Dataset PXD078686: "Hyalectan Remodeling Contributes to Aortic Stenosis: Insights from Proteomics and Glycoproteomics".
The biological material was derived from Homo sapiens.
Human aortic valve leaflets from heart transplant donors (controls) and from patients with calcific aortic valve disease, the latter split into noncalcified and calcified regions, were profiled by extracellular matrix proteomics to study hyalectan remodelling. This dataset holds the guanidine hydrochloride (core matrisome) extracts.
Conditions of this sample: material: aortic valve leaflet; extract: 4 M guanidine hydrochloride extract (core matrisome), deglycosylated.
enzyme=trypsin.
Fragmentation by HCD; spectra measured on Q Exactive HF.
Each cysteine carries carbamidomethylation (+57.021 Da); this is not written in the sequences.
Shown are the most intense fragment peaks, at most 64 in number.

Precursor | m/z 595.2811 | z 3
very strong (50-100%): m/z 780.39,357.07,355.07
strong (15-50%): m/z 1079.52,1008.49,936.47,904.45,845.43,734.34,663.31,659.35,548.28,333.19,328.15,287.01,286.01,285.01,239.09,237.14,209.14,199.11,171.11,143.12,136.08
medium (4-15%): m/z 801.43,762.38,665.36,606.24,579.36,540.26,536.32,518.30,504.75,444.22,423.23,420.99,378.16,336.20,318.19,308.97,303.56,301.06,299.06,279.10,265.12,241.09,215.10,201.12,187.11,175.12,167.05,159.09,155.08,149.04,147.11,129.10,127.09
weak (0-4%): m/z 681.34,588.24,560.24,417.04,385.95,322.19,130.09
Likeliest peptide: [Delta:H(2)C(2)]-TAEYDVAYGESHLFR (0.85)
Precursor error: +0.1 ppm; Cleavages seen: 9 of 14; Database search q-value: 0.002; Protein: Collagen alpha-1(VI) chain (COL6A1, P12109); Observed mass: 1782.821 Da
Explained peaks:
175.12,y1
322.19,y2
659.35,y5
845.43,y7
1008.49,y8
504.75,y8^2
1079.52,y9
540.26,y9^2
199.11,b2
328.15,b3
606.24,b5
171.11,a2
378.16,internal YDV
136.08,immonium Y